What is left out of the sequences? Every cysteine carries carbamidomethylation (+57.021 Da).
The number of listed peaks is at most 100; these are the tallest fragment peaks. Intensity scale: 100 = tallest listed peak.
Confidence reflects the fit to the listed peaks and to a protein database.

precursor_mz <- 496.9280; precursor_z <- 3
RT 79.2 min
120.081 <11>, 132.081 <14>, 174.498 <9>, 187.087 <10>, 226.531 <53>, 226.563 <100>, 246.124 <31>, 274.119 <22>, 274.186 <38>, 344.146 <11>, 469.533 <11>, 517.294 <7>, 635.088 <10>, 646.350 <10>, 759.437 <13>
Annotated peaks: {"274.186": "y_2", "646.350": "y_5", "759.437": "y_6", "274.119": "b_2", "246.124": "a_2", "344.146": "int(VED)"}
Proposed peptide: SWVEDLLEKDVR
Probability: 90%
Modifications: none
Formula: C66H105N17O22
Monoisotopic mass: 1487.7620 Da
Precursor error: +0.1 ppm
Share of listed intensity explained: 36%
Protein: Protein farnesyltransferase/geranylgeranyltransferase type-1 subunit alpha (FOMPIDRAFT_1029409, S8FV12)
Observed mass: 1487.762 Da

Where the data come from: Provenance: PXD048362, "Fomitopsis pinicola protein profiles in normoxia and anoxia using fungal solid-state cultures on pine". The biological material was derived from Fomitopsis pinicola. Proteins were digested with trypsin. Spectra were acquired on Orbitrap Exploris 480.